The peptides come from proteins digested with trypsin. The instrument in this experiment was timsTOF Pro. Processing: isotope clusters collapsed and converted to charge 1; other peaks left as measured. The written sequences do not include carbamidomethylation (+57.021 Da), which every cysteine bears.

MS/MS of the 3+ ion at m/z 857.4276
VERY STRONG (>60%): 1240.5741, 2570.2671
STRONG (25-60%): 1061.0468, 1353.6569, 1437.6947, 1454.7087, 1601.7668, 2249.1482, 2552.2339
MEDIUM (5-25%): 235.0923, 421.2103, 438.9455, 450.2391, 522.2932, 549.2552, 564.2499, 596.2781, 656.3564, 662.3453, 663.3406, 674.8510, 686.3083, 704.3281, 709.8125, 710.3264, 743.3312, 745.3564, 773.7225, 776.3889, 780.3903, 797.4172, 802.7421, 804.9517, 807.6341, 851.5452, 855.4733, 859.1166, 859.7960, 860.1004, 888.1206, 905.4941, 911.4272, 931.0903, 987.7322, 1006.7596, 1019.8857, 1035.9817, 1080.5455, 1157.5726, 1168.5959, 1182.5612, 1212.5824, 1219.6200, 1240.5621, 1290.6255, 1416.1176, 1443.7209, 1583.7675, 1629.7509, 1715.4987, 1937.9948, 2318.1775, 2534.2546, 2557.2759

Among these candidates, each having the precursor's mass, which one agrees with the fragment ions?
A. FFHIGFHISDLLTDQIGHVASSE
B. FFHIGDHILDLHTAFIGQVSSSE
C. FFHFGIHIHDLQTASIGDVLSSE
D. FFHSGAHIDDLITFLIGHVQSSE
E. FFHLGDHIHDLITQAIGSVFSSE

D: FFHSGAHIDDLITFLIGHVQSSE.

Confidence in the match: 99%
Peak annotations: y2 235.0923, y5 549.2552, y6 686.3083, y7 743.3312, b10^2+ 564.2499, b11 1240.5741, b12 1353.6569, b13 1454.7087, b14 1601.7668, b19^2+ 1061.0468, b20 2249.1482, b21^2+ 1168.5959, b14-H2O 1583.7675, b21-H2O 2318.1775, a11 1212.5824, precursor 2570.2671